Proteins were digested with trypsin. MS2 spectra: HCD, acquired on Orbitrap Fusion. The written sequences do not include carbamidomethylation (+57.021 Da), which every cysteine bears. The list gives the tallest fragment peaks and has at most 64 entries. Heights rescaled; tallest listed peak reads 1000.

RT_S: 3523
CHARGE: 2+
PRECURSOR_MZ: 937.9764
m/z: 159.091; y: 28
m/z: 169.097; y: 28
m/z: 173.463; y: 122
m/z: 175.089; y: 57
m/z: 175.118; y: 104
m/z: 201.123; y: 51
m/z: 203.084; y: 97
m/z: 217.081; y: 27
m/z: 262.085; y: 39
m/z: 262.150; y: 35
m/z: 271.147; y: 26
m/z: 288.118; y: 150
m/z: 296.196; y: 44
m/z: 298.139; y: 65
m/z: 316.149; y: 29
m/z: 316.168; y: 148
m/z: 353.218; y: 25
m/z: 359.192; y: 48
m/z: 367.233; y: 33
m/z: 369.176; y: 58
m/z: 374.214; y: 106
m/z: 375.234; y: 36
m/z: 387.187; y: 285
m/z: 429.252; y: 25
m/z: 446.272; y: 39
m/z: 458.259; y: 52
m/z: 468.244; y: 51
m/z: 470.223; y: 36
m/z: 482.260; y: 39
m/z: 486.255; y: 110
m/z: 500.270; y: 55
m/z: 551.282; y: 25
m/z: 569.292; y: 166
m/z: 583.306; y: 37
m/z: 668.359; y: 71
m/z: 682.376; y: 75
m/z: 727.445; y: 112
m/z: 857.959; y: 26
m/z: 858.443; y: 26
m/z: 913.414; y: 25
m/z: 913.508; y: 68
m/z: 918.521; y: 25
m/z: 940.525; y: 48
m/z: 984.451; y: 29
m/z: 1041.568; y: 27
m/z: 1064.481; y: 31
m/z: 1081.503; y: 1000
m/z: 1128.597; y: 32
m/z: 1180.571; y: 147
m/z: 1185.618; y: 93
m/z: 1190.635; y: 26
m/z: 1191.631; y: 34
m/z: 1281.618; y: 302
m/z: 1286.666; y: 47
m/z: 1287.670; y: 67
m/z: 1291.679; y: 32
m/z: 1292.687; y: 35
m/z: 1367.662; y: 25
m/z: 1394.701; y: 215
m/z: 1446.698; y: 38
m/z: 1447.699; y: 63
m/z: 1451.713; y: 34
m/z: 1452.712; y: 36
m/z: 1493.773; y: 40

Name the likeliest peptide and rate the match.
1) AMILCTGSQGEPLAALSR (prob. 0.99)

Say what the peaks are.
{"a2": 175.089, "y1": 175.118, "b2": 203.084, "y2": 262.150, "b3": 316.168, "y3": 375.234, "b4": 429.252, "y4": 446.272, "y7": 727.445, "y9": 913.508, "y10": 1041.568, "y11": 1128.597, "y12": 1185.618, "y13": 1286.666, "y13 iso1": 1287.670, "y14": 1446.698, "y14 iso1": 1447.699}

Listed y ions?
y1, y2, y3, y4, y7, y9, y10, y11, y12, y13 and y14.

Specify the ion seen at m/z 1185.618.
m/z 1185.618 represents y12, namely the last 12 residues (GSQGEPLAALSR), charge 1+.

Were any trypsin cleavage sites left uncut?
Zero missed sites.

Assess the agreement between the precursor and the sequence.
The deviation from the calculated m/z of 937.9768 is -0.4 ppm.